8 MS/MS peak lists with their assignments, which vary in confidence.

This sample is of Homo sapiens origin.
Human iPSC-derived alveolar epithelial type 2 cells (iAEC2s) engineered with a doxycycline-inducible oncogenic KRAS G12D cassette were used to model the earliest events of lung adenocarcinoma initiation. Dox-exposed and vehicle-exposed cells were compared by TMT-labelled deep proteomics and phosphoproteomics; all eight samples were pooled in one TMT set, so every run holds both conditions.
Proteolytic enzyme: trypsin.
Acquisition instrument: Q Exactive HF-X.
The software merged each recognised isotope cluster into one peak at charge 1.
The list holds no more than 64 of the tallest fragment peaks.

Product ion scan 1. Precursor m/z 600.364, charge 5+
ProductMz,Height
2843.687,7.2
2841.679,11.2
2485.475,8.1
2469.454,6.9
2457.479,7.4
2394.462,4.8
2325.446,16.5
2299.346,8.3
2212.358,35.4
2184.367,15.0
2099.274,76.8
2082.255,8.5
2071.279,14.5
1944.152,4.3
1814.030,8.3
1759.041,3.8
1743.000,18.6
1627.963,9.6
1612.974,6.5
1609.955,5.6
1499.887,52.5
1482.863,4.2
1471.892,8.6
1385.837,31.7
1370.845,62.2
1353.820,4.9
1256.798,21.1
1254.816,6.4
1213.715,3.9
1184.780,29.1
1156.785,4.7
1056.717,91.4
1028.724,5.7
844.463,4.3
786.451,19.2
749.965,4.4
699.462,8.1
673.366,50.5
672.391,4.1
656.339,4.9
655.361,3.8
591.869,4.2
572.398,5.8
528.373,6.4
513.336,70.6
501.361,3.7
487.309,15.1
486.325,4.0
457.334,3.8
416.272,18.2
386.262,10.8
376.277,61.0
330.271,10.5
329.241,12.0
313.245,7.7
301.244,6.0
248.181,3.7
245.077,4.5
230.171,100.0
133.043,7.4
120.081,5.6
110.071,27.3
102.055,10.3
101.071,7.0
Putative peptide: [TMT6plex]-VSIAVK[TMT6plex]QADEIEK[TMT6plex]ILC[Carbamidomethyl]HK[TMT6plex]
Certainty: 99%
Competing matches: n/a
Matched intensity: 92%
Fragment annotation:
230.17 cleaved tag
1056.72 b6+
2099.27 b13+
513.34 y2+
1370.85 b9+
376.28 y1+
1499.89 b10+
673.37 y3+
2212.36 b14+
1385.84 y7+
1184.78 b7+
110.07 imm(H)
1256.80 y6+
786.45 y4+
1743.00 y10+
416.27 b2+
2325.45 b15+
487.31 internal EK[TMT6plex]
2184.37 a14+
2071.28 a13+
329.24 b1+
102.06 imm(E)
1627.96 y9+
1471.89 a10+
2082.26 b13-NH3+
1814.03 y11+
2299.35 y13+
2485.48 b16+
699.46 b5+
133.04 imm(C(cam))
2457.48 a16+
101.07 imm(Q)
2469.45 y15+
1612.97 b11+
528.37 internal AVK[TMT6plex]
301.24 a1+
1028.72 a6+
1609.96 y9-H2O+
1353.82 b9-NH3+
656.34 y3-NH3+
1156.79 a7+
245.08 internal DE
749.97 y8++
1482.86 b10-NH3+
672.39 internal K[TMT6plex]QAD
486.33 internal K[TMT6plex]Q
457.33 internal VK[TMT6plex]
655.36 y3-H2O+
501.36 a3+

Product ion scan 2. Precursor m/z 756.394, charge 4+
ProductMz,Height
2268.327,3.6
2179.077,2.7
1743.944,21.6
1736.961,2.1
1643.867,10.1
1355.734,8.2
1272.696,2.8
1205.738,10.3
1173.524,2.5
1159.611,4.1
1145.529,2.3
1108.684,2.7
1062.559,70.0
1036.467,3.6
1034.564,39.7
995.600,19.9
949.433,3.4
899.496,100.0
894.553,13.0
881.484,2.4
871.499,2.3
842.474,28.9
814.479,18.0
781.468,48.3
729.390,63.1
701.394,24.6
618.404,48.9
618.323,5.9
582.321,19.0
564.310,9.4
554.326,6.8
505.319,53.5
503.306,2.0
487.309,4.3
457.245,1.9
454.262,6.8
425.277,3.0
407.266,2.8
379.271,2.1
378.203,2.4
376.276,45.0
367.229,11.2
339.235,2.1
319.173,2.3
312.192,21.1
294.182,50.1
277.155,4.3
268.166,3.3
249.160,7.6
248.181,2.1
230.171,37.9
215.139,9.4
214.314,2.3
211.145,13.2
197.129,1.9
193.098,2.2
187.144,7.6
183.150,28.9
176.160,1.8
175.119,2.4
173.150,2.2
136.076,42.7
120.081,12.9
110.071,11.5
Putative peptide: [TMT6plex]-SSVSEDDSHLK[TMT6plex]VFC[Carbamidomethyl]ELLGLESGR
Certainty: 90%
Competing matches: n/a
Matched intensity: 10%
Fragment annotation:
230.17 cleaved tag
120.08 imm(F)
110.07 imm(H)
1643.87 b11+
618.32 y6+
1036.47 b8+
949.43 b7+
2179.08 b15+
1173.52 b9+
175.12 y1+
319.17 y3+
1145.53 a9+
1736.96 y13+
503.31 b3+

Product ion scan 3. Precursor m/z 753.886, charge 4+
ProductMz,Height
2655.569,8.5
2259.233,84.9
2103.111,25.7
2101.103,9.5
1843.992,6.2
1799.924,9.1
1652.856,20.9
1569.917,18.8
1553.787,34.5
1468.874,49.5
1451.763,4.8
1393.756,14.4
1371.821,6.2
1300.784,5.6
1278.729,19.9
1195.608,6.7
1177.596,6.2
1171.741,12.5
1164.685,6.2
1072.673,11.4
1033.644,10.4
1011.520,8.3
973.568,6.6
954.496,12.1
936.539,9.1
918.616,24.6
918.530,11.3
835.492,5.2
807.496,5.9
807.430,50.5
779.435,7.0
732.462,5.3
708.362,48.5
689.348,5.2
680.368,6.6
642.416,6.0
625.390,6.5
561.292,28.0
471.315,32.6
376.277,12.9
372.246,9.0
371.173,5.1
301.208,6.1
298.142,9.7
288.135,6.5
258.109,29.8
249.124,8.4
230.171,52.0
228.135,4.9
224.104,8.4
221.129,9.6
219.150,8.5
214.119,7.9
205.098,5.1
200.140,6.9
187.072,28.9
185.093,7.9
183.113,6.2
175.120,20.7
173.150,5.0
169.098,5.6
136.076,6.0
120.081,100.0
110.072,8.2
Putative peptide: [TMT6plex]-AMEFVFGTTFVC[Carbamidomethyl]DNMDNAK[TMT6plex]K[TMT6plex]
Certainty: 99%
Competing matches: n/a
Matched intensity: 49%
Fragment annotation:
120.08 imm(F)
230.17 cleaved tag
807.43 b5+
708.36 b4+
1553.79 y9+
561.29 b3+
918.62 y4+
1652.86 y10+
1278.73 y7+
1393.76 y8+
376.28 y1+
954.50 b6+
1033.64 y5+
221.13 internal TF-CO
1799.92 y11+
249.12 internal TF
1011.52 b7+
779.44 a5+
1195.61 b9-H2O+
680.37 a4+
1164.69 y6+
301.21 b1+
205.10 internal FG

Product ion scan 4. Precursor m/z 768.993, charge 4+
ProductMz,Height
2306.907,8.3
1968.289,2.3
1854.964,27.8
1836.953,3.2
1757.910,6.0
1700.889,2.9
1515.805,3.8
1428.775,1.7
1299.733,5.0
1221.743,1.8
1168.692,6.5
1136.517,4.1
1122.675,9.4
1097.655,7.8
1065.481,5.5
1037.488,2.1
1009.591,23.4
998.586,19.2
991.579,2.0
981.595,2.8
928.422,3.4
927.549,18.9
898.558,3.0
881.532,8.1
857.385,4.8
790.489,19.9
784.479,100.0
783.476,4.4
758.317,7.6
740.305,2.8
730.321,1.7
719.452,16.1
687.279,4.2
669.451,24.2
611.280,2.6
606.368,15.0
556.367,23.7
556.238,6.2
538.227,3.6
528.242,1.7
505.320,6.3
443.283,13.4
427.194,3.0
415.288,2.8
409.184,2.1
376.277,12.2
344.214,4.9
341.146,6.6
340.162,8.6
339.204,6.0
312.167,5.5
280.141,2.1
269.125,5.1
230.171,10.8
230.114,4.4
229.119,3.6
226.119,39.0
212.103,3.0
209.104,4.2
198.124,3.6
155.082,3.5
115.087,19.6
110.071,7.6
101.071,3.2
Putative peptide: none found

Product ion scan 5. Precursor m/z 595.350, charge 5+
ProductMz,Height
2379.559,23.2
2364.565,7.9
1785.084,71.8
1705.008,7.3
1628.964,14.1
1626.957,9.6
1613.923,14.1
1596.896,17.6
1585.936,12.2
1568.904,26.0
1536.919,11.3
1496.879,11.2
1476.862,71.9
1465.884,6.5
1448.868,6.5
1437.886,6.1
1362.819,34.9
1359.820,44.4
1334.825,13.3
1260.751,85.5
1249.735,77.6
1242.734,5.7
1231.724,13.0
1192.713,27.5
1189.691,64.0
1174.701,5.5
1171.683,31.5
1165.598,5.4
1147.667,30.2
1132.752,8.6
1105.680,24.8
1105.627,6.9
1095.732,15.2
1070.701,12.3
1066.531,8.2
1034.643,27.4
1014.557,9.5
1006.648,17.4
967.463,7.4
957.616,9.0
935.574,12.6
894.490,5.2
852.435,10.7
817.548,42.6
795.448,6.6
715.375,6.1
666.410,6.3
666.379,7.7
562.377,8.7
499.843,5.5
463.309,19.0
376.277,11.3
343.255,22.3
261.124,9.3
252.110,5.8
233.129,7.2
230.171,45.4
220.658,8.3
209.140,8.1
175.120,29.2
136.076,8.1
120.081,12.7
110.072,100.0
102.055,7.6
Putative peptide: [TMT6plex]-YK[TMT6plex]AGGVASGLNHVLTNDLTAK[TMT6plex]R
Certainty: 99%
Competing matches: n/a
Matched intensity: 60%
Fragment annotation:
110.07 imm(H)
1260.75 y9+
1249.74 b9+
1476.86 b11+
230.17 cleaved tag
1359.82 y10+
817.55 y5+
1362.82 b10+
1147.67 y8+
175.12 y1+
1192.71 b8+
1034.64 b6+
1105.68 b7+
1596.90 b12-NH3+
1006.65 a6+
1613.92 b12+
1334.83 a10+
1231.72 b9-H2O+
935.57 b5+
1585.94 a12+
1496.88 y11+
136.08 imm(Y)
1448.87 a11+
252.11 internal NH
1242.73 y9-H2O+
1174.70 b8-H2O+

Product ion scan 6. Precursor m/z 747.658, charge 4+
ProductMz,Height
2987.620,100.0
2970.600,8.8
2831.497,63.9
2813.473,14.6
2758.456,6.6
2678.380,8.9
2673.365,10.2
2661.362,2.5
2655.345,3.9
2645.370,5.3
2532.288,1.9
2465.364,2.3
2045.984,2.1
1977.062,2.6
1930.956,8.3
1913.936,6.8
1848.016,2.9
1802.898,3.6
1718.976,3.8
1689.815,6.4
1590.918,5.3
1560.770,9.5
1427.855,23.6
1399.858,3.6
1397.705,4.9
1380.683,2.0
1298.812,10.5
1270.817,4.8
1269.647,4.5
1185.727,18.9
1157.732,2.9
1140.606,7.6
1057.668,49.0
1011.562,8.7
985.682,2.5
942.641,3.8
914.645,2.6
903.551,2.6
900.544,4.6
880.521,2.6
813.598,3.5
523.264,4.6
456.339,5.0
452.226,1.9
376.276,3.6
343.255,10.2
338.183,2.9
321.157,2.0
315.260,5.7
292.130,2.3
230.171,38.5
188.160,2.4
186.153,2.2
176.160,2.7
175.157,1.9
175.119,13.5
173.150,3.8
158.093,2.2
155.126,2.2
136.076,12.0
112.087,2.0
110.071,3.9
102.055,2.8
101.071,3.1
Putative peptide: [TMT6plex]-LIK[TMT6plex]EDQLEYQEEMK[TMT6plex]ANYR
Certainty: 99%
Competing matches: n/a
Matched intensity: 74%
Fragment annotation:
2987.62 precursor+
1057.67 b5+
230.17 cleaved tag
1427.86 b8+
1185.73 b6+
175.12 y1+
136.08 imm(Y)
1298.81 b7+
343.26 b1+
1560.77 y10+
1011.56 y6+
1930.96 y13+
1140.61 y7+
1913.94 y13-NH3+
1689.82 y11+
315.26 a1+
1590.92 b9+
2645.37 y17+
456.34 b2+
1397.71 y9+
1270.82 a7+
523.26 y4+
1269.65 y8+
1718.98 b10+
942.64 b4+
1802.90 y12+
1399.86 a8+
813.60 b3+
101.07 imm(Q)
1848.02 b11+
1157.73 a6+
338.18 y2+
102.06 imm(E)
880.52 y5+
1977.06 b12+
914.65 a4+
2465.36 b14+
292.13 internal YQ
158.09 y1-NH3+
2045.98 y14+
321.16 y2-NH3+
112.09 imm(R-NH3)
1380.68 y9-NH3+
2532.29 y16+
452.23 y3+

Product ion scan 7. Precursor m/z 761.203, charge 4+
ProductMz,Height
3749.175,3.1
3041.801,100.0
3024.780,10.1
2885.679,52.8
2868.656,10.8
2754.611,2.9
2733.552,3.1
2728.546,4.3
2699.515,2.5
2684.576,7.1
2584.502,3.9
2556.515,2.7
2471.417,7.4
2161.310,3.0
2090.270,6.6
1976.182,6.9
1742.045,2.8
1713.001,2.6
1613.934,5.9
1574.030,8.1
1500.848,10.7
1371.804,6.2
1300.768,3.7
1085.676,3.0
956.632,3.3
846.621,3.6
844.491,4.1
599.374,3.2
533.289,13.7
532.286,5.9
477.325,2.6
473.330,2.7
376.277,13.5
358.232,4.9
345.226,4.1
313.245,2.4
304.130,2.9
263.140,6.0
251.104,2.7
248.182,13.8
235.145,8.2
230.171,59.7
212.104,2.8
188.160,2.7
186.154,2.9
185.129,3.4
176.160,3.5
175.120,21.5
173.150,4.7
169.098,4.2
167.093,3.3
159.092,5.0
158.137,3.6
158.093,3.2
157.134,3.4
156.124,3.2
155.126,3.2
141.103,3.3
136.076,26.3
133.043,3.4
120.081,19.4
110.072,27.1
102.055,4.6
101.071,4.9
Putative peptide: [TMT6plex]-QQLK[TMT6plex]ESQAELVQK[TMT6plex]GSELVALR
Certainty: 99%
Competing matches: n/a
Matched intensity: 46%
Fragment annotation:
3041.80 precursor+
230.17 cleaved tag
175.12 y1+
1500.85 b9+
2471.42 b16+
2684.58 y20+
1371.80 b8+
1613.93 b10+
101.07 imm(Q)
358.23 b1+
102.06 imm(E)
844.49 y8+
2584.50 b17+
1300.77 b7+
956.63 b4+
599.37 b3+
158.09 y1-NH3+
1085.68 b5+
2754.61 b19+
1742.05 y14+
2556.52 y19+
1713.00 b11+

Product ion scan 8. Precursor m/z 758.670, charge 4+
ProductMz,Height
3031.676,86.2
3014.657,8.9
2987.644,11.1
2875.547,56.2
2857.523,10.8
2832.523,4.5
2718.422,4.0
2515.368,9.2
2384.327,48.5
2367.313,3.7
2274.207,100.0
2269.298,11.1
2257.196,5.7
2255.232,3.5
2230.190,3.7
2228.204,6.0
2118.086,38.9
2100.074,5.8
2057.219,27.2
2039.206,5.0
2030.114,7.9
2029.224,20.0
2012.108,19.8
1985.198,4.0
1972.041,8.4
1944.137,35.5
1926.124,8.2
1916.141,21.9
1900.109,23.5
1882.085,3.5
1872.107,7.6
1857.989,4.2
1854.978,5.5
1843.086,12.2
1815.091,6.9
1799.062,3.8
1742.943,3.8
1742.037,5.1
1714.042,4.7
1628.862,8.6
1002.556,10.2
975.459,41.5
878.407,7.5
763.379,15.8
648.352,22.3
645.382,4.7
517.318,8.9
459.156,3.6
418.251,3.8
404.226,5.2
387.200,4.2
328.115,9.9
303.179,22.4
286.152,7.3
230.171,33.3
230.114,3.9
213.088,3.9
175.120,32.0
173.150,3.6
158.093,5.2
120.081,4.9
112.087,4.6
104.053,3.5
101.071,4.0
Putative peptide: [TMT6plex]-STVQNSRPIK[TMT6plex]TATTLPDDMITQR
Certainty: 99%
Competing matches: n/a
Matched intensity: 64%
Fragment annotation:
3031.68 precursor+
2384.33 b18+
975.46 y8+
1944.14 b14+
230.17 cleaved tag
175.12 y1+
2057.22 b15+
303.18 y2+
648.35 y5+
1916.14 a14+
2029.22 a15+
2012.11 y16-H2O+
763.38 y6+
1843.09 b13+
2269.30 b17+
1002.56 b7+
328.12 internal PDD
2515.37 b19+
517.32 b3+
1926.12 b14-H2O+
2030.11 y16+
878.41 y7+
286.15 y2-NH3+
1815.09 a13+
404.23 y3+
158.09 y1-NH3+
1742.04 b12+
2039.21 b15-H2O+
645.38 b4+
1714.04 a12+
112.09 imm(R-NH3)
387.20 y3-NH3+
101.07 imm(Q)
230.11 internal TQ
213.09 internal PD
418.25 b2+
2367.31 b18-NH3+
459.16 internal PDDM
104.05 imm(M)
2255.23 y18-H2O+